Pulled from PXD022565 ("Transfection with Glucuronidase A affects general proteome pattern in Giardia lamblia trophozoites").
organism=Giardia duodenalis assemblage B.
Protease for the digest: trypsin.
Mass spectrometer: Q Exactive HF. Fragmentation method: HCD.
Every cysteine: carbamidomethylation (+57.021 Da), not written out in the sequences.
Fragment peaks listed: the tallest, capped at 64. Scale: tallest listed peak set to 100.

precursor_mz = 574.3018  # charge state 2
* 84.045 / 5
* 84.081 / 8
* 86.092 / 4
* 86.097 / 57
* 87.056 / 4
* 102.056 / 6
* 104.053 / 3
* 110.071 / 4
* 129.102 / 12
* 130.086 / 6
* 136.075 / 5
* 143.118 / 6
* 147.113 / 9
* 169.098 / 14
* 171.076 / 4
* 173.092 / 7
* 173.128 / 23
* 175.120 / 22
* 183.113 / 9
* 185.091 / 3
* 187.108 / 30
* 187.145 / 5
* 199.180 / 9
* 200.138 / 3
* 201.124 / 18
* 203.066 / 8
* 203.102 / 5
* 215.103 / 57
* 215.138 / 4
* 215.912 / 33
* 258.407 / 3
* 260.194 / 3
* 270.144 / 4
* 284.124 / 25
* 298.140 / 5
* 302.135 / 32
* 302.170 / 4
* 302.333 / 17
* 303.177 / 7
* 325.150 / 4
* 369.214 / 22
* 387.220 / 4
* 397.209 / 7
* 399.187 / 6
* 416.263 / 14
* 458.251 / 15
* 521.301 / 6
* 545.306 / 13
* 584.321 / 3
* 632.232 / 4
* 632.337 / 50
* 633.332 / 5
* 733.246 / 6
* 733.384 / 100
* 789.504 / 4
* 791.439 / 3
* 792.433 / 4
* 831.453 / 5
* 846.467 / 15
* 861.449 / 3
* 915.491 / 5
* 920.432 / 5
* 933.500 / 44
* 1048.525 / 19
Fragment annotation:
y(1)	175.120
y(2)	303.177
y(3)	416.263
y(4)	545.306
y(5)	632.337
y(6)	733.384
y(7)	846.467
y(8)	933.500
y(9)	1048.525
b(2)	215.103
b(3)	302.135
y(8)-H2O	915.491
y(8)-H2O++	458.251
b(3)-H2O	284.124
b(4)-H2O	397.209
a(2)	187.108
int SL-CO	173.128
int SL-H2O	183.113
int LT-CO	187.145
int SL	201.124
int DS	203.066
int LT	215.138
int SLT	302.170
Imm-E-H2O	84.045
Imm-L/I	86.097
Imm-E	102.056
Ranked matches:
- VDSLTSELQR [very strong]
Mass error: +0.9 ppm; Matched intensity: 70%; Cleavages seen: 9 of 9; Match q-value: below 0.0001; Source protein: Chromosome Segregation Family protein (QR46_2645, A0A132NTF7); Location: 472-481; Neutral mass: 1146.589 Da; Residues the ladder does not order: none